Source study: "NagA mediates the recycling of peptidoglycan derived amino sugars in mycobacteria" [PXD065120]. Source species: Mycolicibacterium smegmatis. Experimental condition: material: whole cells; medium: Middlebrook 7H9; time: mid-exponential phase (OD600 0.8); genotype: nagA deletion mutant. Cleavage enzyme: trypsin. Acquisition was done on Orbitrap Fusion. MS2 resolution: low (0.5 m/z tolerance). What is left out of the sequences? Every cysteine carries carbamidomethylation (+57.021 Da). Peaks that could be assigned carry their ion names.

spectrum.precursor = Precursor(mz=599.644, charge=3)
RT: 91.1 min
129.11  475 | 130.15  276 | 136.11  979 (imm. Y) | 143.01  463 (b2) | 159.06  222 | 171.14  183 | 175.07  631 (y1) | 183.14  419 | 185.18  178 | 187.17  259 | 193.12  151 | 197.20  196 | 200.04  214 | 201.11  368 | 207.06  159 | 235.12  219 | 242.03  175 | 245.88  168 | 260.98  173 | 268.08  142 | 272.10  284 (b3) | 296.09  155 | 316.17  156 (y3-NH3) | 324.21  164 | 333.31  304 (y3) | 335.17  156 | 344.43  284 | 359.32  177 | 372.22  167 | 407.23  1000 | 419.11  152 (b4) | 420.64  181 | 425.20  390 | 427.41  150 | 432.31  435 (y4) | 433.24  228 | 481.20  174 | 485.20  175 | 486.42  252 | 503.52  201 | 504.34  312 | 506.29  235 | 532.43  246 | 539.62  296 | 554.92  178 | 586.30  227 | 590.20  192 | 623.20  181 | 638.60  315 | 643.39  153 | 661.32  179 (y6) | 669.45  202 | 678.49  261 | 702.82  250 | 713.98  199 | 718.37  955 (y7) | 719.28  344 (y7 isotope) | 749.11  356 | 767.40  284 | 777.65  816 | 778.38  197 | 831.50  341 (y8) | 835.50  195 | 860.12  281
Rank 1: AAEFILGYTIGNDVSAR (confident, 99%)
Modifications: none; Elemental formula: C80H125N21O26; Calculated mass: 1795.9105 Da; Backbone bonds with an ion: 9 of 16; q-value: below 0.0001; Source protein: 5-carboxymethyl-2-hydroxymuconate delta-isomerase (MSMEG_2382, A0QUY6); Observed mass: 1795.910 Da; Residues whose order the peaks leave open: I5-T9, N12-D13, S15-A16